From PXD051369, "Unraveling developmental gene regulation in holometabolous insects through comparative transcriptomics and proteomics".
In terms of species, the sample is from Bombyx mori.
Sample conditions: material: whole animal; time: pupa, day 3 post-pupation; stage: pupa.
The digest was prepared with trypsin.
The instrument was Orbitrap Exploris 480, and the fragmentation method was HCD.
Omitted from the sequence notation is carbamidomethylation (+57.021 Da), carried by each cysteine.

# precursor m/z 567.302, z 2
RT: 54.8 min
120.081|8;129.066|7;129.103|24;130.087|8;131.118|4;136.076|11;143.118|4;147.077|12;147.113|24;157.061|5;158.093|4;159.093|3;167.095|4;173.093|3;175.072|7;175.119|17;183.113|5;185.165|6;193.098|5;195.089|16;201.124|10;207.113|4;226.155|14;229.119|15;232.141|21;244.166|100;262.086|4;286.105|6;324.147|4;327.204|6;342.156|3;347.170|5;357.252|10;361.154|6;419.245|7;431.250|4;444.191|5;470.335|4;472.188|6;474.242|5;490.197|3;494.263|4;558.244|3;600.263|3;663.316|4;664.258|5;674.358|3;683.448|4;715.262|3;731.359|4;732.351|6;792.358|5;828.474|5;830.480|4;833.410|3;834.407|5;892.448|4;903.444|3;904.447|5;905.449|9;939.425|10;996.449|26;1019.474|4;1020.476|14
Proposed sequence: SSEM[Oxidation]NVLIPK (prob. 90%)
Formula: C48H84N12O17S; Calculated monoisotopic mass: 1132.5798 Da; Explained intensity: 45%; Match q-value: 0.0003; Order not shown by the fragments: N5-V6
Fragment annotation:
244.17: y2
129.10: y1-H2O
147.11: y1
226.16: y2-H2O
147.08: a2
357.25: y3
130.09: y1-NH3
175.07: b2
361.15: int(M[Oxidation]NV)
327.20: int(NVL)
286.11: b3-H2O
157.06: b2-H2O
664.26: b6
474.24: int(M[Oxidation]NVL)
470.34: y4
683.45: y6
830.48: y7
600.26: b6-CH4SO
490.20: int(EM[Oxidation]NV)